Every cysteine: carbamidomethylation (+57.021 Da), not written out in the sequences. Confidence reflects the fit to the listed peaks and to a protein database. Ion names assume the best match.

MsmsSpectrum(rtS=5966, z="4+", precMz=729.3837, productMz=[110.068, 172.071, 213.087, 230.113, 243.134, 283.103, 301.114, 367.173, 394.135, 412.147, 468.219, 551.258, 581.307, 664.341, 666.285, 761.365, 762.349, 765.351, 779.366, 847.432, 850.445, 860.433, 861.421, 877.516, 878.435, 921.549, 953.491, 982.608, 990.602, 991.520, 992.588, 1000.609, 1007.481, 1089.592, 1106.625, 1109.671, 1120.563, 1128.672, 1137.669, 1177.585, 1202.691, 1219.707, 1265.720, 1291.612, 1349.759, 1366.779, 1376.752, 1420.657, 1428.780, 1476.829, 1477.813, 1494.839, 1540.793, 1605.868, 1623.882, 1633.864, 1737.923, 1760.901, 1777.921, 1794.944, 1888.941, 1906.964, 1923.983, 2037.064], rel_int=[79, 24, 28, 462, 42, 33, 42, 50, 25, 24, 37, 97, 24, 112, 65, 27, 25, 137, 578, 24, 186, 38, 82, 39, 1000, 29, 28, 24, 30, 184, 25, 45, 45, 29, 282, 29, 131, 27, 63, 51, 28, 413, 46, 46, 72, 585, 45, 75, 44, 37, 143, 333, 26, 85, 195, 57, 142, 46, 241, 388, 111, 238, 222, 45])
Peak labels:
mz,ion
878.44,y(8)
991.52,y(9) +L
762.35,b(7)
1760.90,b(16)
1923.98,b(17) +Y
2037.06,b(18) +L
860.43,y(8)-H2O
1906.96,b(17)-NH3
953.49,b(17)-H2O²⁺
Ranking: {"IGMAFNQLESFKLALPYLMTAAELDK": 0.35}

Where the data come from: The sample under study is from Staphylococcus aureus. The proteins underwent trypsin digestion. The mass spectrometer used for acquisition was Orbitrap Fusion Lumos.